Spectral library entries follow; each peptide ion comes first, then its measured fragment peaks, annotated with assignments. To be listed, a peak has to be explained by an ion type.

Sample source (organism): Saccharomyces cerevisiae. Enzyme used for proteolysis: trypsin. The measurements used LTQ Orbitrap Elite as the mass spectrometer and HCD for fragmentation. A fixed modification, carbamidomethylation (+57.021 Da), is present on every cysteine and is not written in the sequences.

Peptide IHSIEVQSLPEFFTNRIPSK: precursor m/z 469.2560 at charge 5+
120.0806/100% (immonium F)
580.3093/92% (b5)
668.3564/88% (y11^2+)
481.7750/57% (y8^2+)
815.4728/55% (y7)
227.1026/49% (int PE)
331.1976/48% (y3)
555.3088/46% (y9^2+)
445.9074/43% (y11^3+)
679.3776/42% (b6)
251.1502/40% (b2)
408.2409/37% (y7^2+)
962.5410/32% (y8)
876.4573/30% (b8-18)
199.1077/30% (int PE-28)
338.1825/30% (b3)
1109.6072/27% (y9)
173.1284/26% (int SI-28)
619.8302/25% (y10^2+)
433.2560/22% (b4-18)
714.4263/21% (y6)
438.7332/21% (b8-18^2+)
147.1126/17% (y1)
320.1720/16% (b3-18)
374.1711/16% (int PEF)
451.2666/16% (b4)
894.4647/16% (b8)
661.3661/14% (b6-18)
807.4351/13% (b7)
610.8256/13% (y10-18^2+)
234.1451/12% (y2)
129.1020/12% (y1-18)
467.2255/12% (int HSIE)
989.5401/12% (b9-18)
562.2988/11% (b5-18)
659.8484/10% (y11-17^2+)
404.2217/10% (b7^2+)
130.0860/10% (y1-17)
768.4143/9% (y13^2+)
519.2667/9% (int FTNR)
798.4435/9% (y7-17)
552.3130/8% (a5)
201.1232/8% (int SI)
1238.6543/8% (y10)
228.1340/8% (int VQ)
447.7367/8% (b8^2+)
659.3492/8% (y11-18^2+)
Match probability: 99%

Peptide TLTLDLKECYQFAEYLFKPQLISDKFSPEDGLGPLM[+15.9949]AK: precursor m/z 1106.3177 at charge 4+
1090.5594/100% (precursor-64^4+ 13C)
1143.5737/92% (y11)
1090.8134/88% (precursor-64^4+ 13C2)
1080.0533/76% (y20^2+)
802.4487/66% (y8)
1207.9291/62% (b30^3+ 13C)
1230.6051/46% (y12)
1102.3156/41% (precursor-17^4+ 13C)
1102.0616/40% (precursor-17^4+)
1213.5957/38% (y12-17)
187.1434/36% (a2)
129.1013/35% (y1-18)
1377.6725/35% (y13)
857.4163/35% (b14^2+ 13C)
215.1380/30% (b2)
1217.6290/29% (y22^2+)
856.9134/29% (b14^2+)
1090.3087/28% (precursor-64^4+)
1355.7058/25% (y24^2+)
1459.2300/25% (b24^2+)
632.3420/24% (y6)
1207.6031/24% (b30^3+)
1079.5660/23% (y11-64)
572.2894/23% (y11^2+)
938.4443/21% (b15^2+)
1093.8947/20% (b27^3+)
1064.8868/20% (b26^3+)
792.3956/19% (b13^2+)
1144.0974/19% (y21^2+)
1365.6735/19% (b11)
1048.0507/18% (y20-64^2+)
753.3912/18% (y14^2+)
544.2978/16% (b5)
316.1845/16% (b3)
575.3252/16% (y5)
917.4750/15% (y9)
1255.9540/15% (y32^3+)
639.3709/15% (b6-18)
1237.6234/14% (b10)
683.3393/14% (b11^2+)
1046.5287/13% (y10)
1166.6104/13% (y12-64)
1293.6351/13% (y33^3+)
Match probability: 99%

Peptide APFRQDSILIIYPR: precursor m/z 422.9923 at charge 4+
435.2343/100% (y3)
548.3186/93% (y4)
915.4655/86% (b8)
272.1711/67% (y2)
1028.5499/61% (b9)
802.3833/48% (b7)
136.0752/43% (immonium Y)
175.1183/37% (y1)
887.4719/22% (a8)
255.1447/22% (y2-17)
661.4009/18% (y5)
784.3757/14% (b7-18)
1000.5549/13% (a9)
401.6948/13% (b7^2+)
715.3522/12% (b6)
731.3460/11% (int PFRQDS)
1141.6340/10% (b10)
458.2401/7% (b8^2+)
514.7800/7% (b9^2+)
418.2084/7% (y3-17)
619.3443/5% (b11-17^2+)
897.4561/5% (b8-18)
392.6888/5% (b7-18^2+)
449.2320/5% (b8-18^2+)
158.0916/5% (y1-17)
Match probability: 99%

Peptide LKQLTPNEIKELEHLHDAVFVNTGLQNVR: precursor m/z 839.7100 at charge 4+
901.4835/100% (y8)
686.3939/70% (y6)
787.4406/52% (y7)
737.0710/50% (b19^3+)
1147.6184/37% (y10)
1000.5510/37% (y9)
1105.0997/36% (b19^2+)
1178.6331/36% (b20^2+)
704.0482/33% (b18^3+)
786.0926/32% (b20^3+)
242.1862/32% (b2)
835.7035/29% (precursor-17^4+ 13C)
835.4514/26% (precursor-17^4+)
516.2890/24% (y4)
1038.8818/24% (y27^3+)
370.2447/19% (b3)
1228.1661/17% (b21^2+)
629.3725/17% (y5)
958.4990/15% (y25^3+)
884.4596/15% (y8-17)
1055.5629/12% (b18^2+)
924.8180/12% (y24^3+)
857.1298/12% (b22^3+)
819.1158/12% (b21^3+)
584.3759/11% (b5)
120.0805/11% (immonium F)
883.4720/11% (y8-18)
996.1968/10% (y26^3+)
680.3680/9% (b17^3+)
1246.6854/9% (y11)
1130.5935/9% (y10-17)
1386.7186/9% (y24^2+)
835.2080/9% (precursor-18^4+)
388.2301/8% (y3)
1285.1858/8% (b22^2+)
983.5262/8% (y9-17)
1160.1112/8% (y20^2+)
1096.0693/8% (y19^2+)
175.1187/7% (y1)
1317.7222/7% (y12)
924.5074/7% (b8)
Match probability: 99%